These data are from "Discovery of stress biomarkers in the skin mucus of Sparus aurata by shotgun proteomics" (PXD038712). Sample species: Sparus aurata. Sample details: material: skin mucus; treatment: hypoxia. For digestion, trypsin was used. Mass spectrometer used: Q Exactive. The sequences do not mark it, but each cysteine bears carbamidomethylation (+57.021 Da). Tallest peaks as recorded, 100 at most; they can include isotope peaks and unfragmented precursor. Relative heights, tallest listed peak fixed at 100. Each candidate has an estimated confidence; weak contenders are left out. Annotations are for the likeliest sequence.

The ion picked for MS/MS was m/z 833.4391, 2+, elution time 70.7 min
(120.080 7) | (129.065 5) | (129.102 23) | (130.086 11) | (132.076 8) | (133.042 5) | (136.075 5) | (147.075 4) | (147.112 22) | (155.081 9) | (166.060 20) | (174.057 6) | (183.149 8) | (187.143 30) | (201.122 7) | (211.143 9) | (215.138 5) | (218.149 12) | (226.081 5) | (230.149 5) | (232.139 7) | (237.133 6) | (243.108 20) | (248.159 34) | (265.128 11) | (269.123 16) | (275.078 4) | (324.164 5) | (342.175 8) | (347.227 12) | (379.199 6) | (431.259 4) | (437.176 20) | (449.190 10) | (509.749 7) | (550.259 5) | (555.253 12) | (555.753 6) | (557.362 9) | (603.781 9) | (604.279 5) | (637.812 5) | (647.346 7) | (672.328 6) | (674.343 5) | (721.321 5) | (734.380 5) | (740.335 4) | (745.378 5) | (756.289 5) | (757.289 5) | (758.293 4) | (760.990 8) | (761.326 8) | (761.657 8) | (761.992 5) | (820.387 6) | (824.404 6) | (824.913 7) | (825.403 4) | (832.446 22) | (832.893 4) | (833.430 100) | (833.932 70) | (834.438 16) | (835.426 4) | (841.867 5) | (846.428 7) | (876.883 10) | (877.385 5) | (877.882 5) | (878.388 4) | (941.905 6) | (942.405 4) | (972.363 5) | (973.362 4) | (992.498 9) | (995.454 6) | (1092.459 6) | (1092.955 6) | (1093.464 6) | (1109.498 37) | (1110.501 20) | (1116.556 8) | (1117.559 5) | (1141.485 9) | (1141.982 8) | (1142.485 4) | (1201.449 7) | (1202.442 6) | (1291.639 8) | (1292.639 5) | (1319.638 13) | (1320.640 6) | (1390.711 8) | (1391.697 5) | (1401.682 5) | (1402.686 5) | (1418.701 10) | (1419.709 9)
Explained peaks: 120.080 [Imm-F]; 129.102 [y1-H2O]; 130.086 [y1-NH3]; 133.042 [Imm-C(cam)]; 147.112 [y1]; 230.149 [y2-H2O]; 248.159 [y2]; 347.227 [y3]; 555.253 [b9²⁺]; 555.753 [b9²⁺ isotope]; 557.362 [y5]; 603.781 [b10²⁺]; 604.279 [b10²⁺ isotope]; 647.346 [b5]; 734.380 [b6]; 824.913 [precursor-NH3²⁺]; 833.430 [precursor²⁺]; 833.932 [precursor²⁺ isotope]; 834.438 [precursor²⁺ 2nd isotope]; 835.426 [b7]; 995.454 [b8]; 1109.498 [b9]; 1110.501 [b9 isotope]; 1291.639 [a11]; 1292.639 [a11 isotope]; 1319.638 [b11]; 1320.640 [b11 isotope]; 1390.711 [a12]; 1401.682 [b12-NH3]; 1402.686 [b12-NH3 isotope]; 1418.701 [b12]; 1419.709 [b12 isotope]
Suggested sequence: TRELFSTCNPIVTK
Confidence: almost certain, 99%
Could also be: none
Mods: only the fixed ones
Elemental formula: C72H120N20O23S
Intensity explained: 49%
Bonds covered: 9 of 13
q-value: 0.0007
Protein match: Heat shock protein 4b (HSPA4, A0A671WZR4)
Species: Sparus aurata
Residues the ladder does not order: T1-F5